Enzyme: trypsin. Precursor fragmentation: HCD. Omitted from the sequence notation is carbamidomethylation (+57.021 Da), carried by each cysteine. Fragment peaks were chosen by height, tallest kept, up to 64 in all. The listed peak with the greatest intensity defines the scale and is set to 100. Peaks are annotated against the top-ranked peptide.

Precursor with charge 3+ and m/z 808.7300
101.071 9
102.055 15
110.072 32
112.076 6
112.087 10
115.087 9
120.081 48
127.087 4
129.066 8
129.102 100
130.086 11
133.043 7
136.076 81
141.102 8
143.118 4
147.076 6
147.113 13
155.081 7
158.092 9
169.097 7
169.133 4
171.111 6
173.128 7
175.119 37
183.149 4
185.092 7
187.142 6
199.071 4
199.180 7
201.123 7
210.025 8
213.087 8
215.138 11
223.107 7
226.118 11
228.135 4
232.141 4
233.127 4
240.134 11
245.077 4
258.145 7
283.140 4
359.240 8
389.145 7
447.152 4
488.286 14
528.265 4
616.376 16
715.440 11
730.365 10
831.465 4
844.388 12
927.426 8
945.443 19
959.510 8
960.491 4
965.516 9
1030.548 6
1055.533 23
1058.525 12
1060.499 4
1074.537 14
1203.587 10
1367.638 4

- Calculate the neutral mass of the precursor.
  2423.168 Da, from (m/z − 1.00728) × 3.

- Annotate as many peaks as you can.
  Imm-E: 102.06
Imm-R-NH3: 112.09
a1+: 129.10
Imm-Y: 136.08
GL-CO internal: 143.12
y1-NH3+: 158.09
GL internal: 171.11
y1+: 175.12
TI-CO internal: 187.14
TI internal: 215.14
KE-H2O internal: 240.13
ED internal: 245.08
KE internal: 258.15
y3+: 359.24
y4+: 488.29
y5+: 616.38
y6+: 715.44
b7+: 844.39
b8-H2O+: 927.43
b8+: 945.44
y8+: 959.51
b9+: 1058.53
y9+: 1074.54
y10+: 1203.59

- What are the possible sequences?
  [Carbamyl]-LGLMRDDTIYEDEDVKEAIR
Reliability: almost certain

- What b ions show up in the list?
  b7, b8 and b9.

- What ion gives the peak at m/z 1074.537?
  The annotation at m/z 1074.537 is y9+, which stands for the last 9 residues (DEDVKEAIR), charge 1+.

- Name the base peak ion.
  The m/z 129.102 peak is a1+, meaning the first residue (L), charge 1+, minus CO.